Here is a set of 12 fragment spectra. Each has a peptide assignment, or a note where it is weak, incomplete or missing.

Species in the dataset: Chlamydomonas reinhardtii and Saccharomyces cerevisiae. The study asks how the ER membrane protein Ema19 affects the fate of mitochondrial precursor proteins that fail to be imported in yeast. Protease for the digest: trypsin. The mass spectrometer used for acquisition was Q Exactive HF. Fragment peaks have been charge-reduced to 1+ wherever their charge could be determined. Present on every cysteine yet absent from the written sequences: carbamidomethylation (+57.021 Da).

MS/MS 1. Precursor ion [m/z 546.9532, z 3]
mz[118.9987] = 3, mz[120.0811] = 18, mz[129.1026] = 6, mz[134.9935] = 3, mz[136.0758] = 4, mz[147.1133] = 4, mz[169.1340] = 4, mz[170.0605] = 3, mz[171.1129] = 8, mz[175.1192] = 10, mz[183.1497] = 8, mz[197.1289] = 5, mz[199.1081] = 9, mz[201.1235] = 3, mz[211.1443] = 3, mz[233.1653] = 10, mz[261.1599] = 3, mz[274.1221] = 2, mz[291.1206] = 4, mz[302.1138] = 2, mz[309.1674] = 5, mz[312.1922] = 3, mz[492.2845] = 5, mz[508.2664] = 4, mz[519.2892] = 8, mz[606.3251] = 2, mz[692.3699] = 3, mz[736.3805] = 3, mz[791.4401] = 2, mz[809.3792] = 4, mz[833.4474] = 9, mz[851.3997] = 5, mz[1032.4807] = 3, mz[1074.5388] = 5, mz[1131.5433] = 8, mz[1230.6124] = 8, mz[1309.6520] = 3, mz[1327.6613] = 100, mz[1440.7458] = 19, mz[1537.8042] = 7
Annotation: -
Ranking: unknown

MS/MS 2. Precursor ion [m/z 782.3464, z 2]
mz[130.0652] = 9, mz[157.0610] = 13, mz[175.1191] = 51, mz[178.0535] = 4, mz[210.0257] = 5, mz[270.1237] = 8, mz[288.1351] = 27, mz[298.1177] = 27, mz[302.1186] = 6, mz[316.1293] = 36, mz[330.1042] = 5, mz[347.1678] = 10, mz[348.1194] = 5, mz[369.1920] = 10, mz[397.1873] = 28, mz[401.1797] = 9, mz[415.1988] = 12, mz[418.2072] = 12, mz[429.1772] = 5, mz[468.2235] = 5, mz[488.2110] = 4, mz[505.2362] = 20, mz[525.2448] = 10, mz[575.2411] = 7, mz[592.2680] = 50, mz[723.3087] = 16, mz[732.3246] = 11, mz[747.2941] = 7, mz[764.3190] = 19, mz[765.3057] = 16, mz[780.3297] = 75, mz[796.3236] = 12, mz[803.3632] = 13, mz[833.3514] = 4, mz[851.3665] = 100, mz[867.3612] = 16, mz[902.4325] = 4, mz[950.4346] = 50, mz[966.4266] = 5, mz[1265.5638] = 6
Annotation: -
Ranking: not identified

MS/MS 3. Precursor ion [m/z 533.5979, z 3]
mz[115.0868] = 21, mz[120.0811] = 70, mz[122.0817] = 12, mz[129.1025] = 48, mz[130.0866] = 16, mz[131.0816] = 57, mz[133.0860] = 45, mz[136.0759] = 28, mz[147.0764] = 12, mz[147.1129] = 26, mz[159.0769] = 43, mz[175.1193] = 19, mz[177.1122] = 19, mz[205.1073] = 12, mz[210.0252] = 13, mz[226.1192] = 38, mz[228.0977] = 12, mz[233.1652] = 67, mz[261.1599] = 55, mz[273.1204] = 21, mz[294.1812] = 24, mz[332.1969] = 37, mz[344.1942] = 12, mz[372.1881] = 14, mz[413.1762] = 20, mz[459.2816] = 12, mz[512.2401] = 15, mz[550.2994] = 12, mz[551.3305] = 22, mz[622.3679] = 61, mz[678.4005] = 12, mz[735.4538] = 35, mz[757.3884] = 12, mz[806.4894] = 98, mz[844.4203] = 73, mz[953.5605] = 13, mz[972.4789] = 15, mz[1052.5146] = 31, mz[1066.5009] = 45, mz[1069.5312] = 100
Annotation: -
Ranking: unidentified

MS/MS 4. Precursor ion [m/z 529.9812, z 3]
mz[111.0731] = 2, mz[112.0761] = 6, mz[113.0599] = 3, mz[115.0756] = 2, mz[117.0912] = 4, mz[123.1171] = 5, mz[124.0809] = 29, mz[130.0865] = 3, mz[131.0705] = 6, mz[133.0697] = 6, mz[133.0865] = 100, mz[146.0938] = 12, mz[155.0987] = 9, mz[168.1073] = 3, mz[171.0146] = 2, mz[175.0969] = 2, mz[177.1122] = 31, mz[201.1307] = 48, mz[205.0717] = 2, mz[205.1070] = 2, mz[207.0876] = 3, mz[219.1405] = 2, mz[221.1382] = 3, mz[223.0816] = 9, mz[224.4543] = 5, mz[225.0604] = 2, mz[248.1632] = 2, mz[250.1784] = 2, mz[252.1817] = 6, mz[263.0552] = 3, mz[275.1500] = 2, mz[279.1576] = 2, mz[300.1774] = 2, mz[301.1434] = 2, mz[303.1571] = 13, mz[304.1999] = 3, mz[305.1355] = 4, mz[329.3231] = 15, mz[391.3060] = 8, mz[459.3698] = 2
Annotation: -
Ranking: unknown

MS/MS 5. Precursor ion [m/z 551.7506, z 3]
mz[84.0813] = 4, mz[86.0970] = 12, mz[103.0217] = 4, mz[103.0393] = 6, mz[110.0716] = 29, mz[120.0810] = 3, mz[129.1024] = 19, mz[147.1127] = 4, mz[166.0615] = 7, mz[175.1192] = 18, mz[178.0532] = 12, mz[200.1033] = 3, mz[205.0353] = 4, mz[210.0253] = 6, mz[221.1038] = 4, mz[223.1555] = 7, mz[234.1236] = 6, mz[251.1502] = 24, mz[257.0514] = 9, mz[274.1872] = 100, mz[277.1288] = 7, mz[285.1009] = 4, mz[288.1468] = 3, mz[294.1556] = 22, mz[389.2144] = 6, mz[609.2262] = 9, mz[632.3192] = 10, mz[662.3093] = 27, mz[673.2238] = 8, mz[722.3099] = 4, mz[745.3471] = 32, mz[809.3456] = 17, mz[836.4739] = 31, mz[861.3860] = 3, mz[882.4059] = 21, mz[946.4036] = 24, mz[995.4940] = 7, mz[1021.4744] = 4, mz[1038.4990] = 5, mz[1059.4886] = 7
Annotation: -
Ranking: unknown

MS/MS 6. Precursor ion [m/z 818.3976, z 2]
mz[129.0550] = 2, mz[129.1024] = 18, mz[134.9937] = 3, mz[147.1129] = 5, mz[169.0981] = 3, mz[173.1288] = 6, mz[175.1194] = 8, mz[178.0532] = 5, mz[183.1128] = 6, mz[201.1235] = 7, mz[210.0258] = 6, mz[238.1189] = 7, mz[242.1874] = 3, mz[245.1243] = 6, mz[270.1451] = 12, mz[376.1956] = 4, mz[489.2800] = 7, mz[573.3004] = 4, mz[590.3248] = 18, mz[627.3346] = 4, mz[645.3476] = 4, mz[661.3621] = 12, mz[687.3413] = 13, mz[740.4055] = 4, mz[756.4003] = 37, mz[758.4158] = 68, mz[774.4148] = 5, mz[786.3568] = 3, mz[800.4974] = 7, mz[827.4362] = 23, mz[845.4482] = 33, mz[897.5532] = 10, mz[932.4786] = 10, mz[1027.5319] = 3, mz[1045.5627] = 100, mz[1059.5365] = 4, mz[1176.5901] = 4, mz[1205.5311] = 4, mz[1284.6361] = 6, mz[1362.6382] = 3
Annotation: -
Ranking: not identified

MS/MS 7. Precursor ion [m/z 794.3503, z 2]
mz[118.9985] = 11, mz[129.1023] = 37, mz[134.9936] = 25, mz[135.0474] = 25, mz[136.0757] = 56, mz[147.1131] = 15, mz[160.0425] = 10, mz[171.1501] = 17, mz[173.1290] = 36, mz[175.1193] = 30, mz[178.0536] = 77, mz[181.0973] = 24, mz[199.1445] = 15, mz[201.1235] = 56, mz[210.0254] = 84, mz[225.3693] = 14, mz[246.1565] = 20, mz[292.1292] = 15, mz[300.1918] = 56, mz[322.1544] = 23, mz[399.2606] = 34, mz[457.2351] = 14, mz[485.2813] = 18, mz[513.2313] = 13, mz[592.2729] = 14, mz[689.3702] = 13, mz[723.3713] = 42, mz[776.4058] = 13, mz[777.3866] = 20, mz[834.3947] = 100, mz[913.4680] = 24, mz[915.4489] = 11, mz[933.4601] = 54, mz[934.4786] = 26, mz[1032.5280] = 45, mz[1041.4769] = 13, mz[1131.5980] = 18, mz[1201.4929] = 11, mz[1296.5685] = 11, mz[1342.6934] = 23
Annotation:
513.2313	y4+
723.3713	y6+ +PL
1296.5685	y12+
292.1292	b2+ +YQ
776.4058	y7-H2O+
136.0757	Imm-Y
Ranking:
- YQDSDNAAPLHDEL (0.60)

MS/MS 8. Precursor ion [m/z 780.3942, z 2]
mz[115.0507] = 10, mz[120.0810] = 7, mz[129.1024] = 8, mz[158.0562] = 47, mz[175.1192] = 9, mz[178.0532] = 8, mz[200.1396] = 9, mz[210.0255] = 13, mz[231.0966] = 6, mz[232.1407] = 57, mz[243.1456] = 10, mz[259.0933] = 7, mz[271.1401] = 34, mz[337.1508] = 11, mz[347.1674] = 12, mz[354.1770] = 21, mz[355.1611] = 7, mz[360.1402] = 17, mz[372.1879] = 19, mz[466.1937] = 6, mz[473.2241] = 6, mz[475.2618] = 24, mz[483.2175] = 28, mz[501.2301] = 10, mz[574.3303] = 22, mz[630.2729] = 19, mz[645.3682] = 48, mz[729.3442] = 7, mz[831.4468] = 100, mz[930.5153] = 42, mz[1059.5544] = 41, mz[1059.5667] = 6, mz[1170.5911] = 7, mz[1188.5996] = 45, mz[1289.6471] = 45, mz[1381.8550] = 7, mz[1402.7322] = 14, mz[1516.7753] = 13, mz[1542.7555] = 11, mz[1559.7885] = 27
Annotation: -
Ranking: unknown

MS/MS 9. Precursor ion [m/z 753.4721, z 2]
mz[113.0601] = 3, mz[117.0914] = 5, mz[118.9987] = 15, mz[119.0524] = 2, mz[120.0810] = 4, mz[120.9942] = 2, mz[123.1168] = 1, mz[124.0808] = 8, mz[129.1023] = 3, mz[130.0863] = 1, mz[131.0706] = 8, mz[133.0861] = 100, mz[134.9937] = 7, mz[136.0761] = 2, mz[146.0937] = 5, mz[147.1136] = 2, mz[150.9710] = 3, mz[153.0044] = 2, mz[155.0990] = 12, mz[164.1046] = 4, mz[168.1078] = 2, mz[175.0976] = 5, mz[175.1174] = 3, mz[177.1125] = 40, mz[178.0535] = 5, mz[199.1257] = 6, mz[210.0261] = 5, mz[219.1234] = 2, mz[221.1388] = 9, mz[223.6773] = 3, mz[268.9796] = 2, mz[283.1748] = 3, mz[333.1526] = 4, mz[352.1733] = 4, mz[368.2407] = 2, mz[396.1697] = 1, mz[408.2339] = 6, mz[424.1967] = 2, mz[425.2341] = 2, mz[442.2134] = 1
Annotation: -
Ranking: no reliable match

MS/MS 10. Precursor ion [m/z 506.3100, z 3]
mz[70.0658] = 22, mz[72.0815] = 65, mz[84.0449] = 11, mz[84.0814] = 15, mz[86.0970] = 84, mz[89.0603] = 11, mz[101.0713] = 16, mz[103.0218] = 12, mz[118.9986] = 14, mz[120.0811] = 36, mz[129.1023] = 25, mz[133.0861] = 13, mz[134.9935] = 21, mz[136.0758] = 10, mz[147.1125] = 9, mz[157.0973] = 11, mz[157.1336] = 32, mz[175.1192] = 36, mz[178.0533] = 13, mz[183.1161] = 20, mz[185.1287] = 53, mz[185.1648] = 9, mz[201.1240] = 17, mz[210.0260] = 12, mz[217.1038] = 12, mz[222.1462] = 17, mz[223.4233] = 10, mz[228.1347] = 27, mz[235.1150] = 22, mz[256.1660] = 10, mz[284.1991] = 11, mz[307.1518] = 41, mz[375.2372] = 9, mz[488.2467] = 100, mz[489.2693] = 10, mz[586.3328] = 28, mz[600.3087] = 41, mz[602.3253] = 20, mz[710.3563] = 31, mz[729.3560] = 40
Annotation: -
Ranking: not identified

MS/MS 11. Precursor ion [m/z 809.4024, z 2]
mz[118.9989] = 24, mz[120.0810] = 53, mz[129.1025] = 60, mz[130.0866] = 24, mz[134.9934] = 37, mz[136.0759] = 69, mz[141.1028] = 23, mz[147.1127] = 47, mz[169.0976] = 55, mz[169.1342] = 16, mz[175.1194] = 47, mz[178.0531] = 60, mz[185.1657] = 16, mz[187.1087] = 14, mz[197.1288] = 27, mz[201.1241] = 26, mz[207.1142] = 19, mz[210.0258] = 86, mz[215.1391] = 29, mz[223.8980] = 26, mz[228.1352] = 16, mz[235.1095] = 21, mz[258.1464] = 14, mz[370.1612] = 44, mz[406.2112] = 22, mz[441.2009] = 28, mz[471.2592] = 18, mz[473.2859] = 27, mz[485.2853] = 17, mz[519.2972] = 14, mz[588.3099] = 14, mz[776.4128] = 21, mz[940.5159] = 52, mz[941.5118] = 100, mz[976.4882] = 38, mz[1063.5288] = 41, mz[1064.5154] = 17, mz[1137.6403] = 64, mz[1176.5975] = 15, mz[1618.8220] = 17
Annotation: -
Ranking: none found

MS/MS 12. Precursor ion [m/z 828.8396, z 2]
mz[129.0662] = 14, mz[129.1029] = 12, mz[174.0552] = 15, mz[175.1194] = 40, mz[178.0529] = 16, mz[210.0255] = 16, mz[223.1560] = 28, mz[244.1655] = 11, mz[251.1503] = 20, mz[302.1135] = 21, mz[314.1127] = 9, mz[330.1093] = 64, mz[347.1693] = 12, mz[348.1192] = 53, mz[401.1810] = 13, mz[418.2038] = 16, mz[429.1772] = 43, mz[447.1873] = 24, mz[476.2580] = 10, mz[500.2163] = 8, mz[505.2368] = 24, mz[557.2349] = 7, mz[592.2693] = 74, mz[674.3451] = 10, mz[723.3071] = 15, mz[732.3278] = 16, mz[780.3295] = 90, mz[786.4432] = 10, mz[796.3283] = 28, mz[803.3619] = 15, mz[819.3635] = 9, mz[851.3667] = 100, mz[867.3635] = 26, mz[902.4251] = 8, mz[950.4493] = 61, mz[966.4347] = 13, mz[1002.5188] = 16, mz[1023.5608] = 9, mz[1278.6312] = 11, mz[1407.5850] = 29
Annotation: -
Ranking: none found